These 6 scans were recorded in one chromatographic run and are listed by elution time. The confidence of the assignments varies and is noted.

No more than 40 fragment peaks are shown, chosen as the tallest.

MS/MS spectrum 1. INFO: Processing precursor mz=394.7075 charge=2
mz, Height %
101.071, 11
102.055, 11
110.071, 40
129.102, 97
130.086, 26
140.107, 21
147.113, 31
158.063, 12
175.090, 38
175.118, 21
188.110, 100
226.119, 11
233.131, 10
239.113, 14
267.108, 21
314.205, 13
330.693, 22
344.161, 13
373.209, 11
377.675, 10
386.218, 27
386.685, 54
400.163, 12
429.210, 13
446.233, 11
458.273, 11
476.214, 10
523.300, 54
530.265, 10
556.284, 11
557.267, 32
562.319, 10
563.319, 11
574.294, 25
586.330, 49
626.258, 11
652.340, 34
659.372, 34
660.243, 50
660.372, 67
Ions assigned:
- y1 +K, 147.113
- y5, 586.330
- y1-H2O, 129.102
- y1-NH3, 130.086
- a2, 175.090
- imm E, 102.055
Interpretation: CVERPGK - 90%

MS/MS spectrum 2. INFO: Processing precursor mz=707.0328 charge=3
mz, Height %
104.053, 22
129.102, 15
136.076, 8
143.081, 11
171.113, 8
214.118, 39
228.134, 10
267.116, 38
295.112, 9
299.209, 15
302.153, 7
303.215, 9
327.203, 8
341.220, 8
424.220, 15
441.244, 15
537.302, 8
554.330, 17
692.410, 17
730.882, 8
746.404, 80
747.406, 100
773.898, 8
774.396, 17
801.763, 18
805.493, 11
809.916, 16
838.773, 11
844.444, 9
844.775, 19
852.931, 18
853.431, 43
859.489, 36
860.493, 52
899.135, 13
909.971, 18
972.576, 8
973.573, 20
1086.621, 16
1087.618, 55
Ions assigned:
- y15^2, 773.898
- y17^2 +SA, 852.931
- b2 +VA, 171.113
- b3 +M, 302.153
- imm M, 104.053
Interpretation: VAMLSASTSGSVPELAADRTR - 60%
Probably mixed in: AAAINIIPTTTGAAK [z=2] - b2 143.081, b3 214.118, b4 327.203, b5 441.244, b6 554.330, y8 746.404, y9 859.489, y10 972.576, y11 1086.621

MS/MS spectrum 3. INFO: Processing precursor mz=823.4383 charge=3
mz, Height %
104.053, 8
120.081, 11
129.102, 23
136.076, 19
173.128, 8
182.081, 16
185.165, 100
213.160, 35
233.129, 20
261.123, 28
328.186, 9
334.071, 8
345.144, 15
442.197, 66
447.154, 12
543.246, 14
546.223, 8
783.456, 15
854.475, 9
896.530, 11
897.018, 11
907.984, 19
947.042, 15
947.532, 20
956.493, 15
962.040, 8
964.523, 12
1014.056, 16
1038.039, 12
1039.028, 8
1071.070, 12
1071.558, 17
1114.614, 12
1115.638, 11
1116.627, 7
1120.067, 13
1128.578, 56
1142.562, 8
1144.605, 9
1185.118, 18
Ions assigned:
- y1 +Y, 182.081
- y2 +Y, 345.144
- y3 +P, 442.197
- y4 +T, 543.246
- y9, 1142.562
- y16^2, 962.040
- y18^2 +CD, 1071.070
- y19^2 +D, 1128.578
- y20^2 +L, 1185.118
- b2 +VL, 213.160
- b3 +D, 328.186
- b5 +CD, 546.223
- b18^2, 1014.056
- y19-NH3^2, 1120.067
- a2, 185.165
- internal PY-CO, 233.129
- internal PY, 261.123
- internal DCD, 334.071
- internal LDCD, 447.154
- imm Y, 136.076
Interpretation: VLDCDIANLKKLWKDGLTPYY - 90%

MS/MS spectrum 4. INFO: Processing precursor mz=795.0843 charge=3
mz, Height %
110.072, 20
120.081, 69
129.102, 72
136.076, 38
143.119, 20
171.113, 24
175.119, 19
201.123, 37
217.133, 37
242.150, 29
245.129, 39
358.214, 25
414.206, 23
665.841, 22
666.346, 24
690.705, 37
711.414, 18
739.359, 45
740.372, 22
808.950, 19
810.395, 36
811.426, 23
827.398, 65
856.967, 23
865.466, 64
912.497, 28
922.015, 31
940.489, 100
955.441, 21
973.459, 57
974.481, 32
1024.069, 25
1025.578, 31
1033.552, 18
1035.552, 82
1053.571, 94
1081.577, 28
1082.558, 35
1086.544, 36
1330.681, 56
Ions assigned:
- y7, 739.359
- y8 +A, 810.395
- y9 +Y, 973.459
- y10 +L, 1086.544
- y12 +PF, 1330.681
- y12^2, 665.841
- b9, 827.398
- b9^2, 414.206
- b10 +I, 940.489
- b11 +L, 1053.571
- y1-H2O, 129.102
- y9-H2O, 955.441
- b11-H2O, 1035.552
- a11, 1025.578
- internal PF-CO, 217.133
- internal PF, 245.129
- internal LPF, 358.214
- imm F, 120.081
- imm Y, 136.076
- y12^2 M+1, 666.346
Interpretation: DGARPTGTAILPFLYATAFDTGK - 90%

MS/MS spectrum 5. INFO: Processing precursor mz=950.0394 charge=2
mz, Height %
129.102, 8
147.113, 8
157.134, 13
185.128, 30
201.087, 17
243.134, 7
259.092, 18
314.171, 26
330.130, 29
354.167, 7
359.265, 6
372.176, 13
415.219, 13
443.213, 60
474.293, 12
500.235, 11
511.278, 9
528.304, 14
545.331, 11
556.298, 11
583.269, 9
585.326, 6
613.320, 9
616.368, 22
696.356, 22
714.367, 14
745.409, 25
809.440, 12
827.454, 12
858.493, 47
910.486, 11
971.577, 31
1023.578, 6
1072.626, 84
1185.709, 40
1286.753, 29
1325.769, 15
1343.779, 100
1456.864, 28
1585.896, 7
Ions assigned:
- y1 +K, 147.113
- y3 +LV, 359.265
- y4 +D, 474.293
- y5 +A, 545.331
- y6 +A, 616.368
- y7 +E, 745.409
- y8 +L, 858.493
- y9 +I, 971.577
- y10 +T, 1072.626
- y11 +L, 1185.709
- y12 +T, 1286.753
- y13 +G, 1343.779
- y14 +L, 1456.864
- y15 +E, 1585.896
- b2 +IA, 185.128
- b3 +E, 314.171
- b4 +E, 443.213
- b5 +L, 556.298
- b6 +G, 613.320
- b7 +T, 714.367
- b8 +L, 827.454
- y1-H2O, 129.102
- y5-NH3, 528.304
- y13-H2O, 1325.769
- b7-H2O, 696.356
- b8-H2O, 809.440
- b9-H2O, 910.486
- b10-H2O, 1023.578
- a2, 157.134
- a4, 415.219
- a6, 585.326
- internal AE, 201.087
- internal EL, 243.134
- internal EE, 259.092
- internal AEE, 330.130
- internal EEL-H2O, 354.167
- internal EEL, 372.176
Interpretation: IAEELGTLTILEAADLVK - 99%

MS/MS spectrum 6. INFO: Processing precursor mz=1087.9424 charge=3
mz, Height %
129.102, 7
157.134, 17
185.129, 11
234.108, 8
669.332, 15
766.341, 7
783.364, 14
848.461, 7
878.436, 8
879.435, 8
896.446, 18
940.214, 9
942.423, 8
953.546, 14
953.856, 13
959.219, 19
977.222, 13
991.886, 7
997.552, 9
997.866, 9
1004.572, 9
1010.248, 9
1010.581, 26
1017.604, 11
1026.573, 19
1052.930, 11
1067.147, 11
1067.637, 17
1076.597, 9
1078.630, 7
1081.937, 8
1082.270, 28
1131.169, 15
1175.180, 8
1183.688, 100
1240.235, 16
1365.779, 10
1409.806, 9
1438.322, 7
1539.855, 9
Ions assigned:
- y2 +QS, 234.108
- y6, 669.332
- y17^2, 953.546
- y19^2 +HL, 1078.630
- y21^2 +PL, 1183.688
- y22^2 +I, 1240.235
- y25^2 +PNQ, 1409.806
- y26^2 +G, 1438.322
- y27^3 +D, 997.552
- y28^3 +S, 1026.573
- b2 +AL, 185.129
- b8, 783.364
- b9 +I, 896.446
- b25^2, 1365.779
- y21-NH3^2, 1175.180
- b8-NH3, 766.341
- b9-H2O, 878.436
- a2, 157.134
- p-H2O^3, 1081.937
- p-NH3^3, 1082.270
- b9-H2O M+1, 879.435
Interpretation: ALSDGPNQIPLHLLEGVLKRLQSIHQAVQS - 90%

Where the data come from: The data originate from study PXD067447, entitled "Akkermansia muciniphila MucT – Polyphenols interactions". The sample originates from Akkermansia muciniphila ATCC BAA-835. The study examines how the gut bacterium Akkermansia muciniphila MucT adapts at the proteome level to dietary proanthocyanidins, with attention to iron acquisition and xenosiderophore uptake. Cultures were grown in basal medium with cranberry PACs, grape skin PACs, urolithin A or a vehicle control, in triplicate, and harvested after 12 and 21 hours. Cell pellets lysed by sonication in Tris buffer, proteins reduced, alkylated and trypsin digested; peptides analysed by nanoLC-MS/MS on an nLC1000 with an Orbitrap Exploris 480. Conditions of this sample: strain: MucT (ATCC BAA-835); material: cells; medium: basal medium; treatment: vehicle control; time: 12 h. Cleavage enzyme: trypsin. Instrument: Orbitrap Exploris 480 (fragmentation by HCD).